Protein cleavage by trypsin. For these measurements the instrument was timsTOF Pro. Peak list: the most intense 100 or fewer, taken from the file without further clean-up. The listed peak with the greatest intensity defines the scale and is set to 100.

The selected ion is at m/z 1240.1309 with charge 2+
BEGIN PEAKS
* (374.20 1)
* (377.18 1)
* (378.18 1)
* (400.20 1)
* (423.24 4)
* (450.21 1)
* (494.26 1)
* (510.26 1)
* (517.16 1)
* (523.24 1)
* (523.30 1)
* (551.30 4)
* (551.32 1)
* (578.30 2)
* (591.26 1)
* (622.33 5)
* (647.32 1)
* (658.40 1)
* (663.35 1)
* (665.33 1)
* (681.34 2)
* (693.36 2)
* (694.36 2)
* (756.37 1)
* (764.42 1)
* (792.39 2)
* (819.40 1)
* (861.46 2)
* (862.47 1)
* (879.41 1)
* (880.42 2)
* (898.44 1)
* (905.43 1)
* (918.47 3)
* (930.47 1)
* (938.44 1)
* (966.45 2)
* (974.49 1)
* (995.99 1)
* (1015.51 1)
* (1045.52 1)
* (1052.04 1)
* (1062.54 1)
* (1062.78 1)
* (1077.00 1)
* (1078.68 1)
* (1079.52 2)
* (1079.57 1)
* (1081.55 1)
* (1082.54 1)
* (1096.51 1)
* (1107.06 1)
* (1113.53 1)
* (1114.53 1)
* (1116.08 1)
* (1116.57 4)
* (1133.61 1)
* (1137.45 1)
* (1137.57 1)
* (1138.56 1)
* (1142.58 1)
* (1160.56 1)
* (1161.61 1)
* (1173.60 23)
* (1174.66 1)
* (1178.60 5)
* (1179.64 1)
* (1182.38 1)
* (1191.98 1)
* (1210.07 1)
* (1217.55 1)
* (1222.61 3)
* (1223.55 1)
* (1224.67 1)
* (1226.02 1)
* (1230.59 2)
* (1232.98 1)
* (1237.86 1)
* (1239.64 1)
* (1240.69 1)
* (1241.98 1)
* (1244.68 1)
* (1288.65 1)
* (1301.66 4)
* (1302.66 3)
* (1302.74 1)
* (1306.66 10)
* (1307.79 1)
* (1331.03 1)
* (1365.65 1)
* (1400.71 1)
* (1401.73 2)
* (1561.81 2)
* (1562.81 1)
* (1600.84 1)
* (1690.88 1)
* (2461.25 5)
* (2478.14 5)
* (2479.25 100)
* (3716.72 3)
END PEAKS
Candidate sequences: {"TFQLSSQSSLVGAPASGPAAAGAFTR": "99%"}
PTMs: none | Cleavages seen: 16 of 25 | Precursor neutral mass: 2478.247 Da
What each peak is:
* 2479.25 = parent
* 1173.60 = y13
* 1306.66 = b13
* 622.33 = y6
* 1178.60 = b11
* 1301.66 = y15
* 551.30 = y5
* 423.24 = y3
* 1302.66 = y15 13C
* 918.47 = y10
* 966.45 = b9
* 1079.52 = b10
* 861.46 = y9
* 693.36 = y7
* 578.30 = y13-H2O++
* 1561.81 = b16
* 792.39 = b7
* 879.41 = b8
* 377.18 = b3
* 862.47 = y9 13C
* 1052.04 = y23++
* 1600.84 = y18
* 494.26 = y4
* 1107.06 = y24-H2O++
* 1288.65 = b13-H2O
* 1116.08 = y24++
* 1400.71 = y16
* 1562.81 = b16 13C
* 764.42 = y8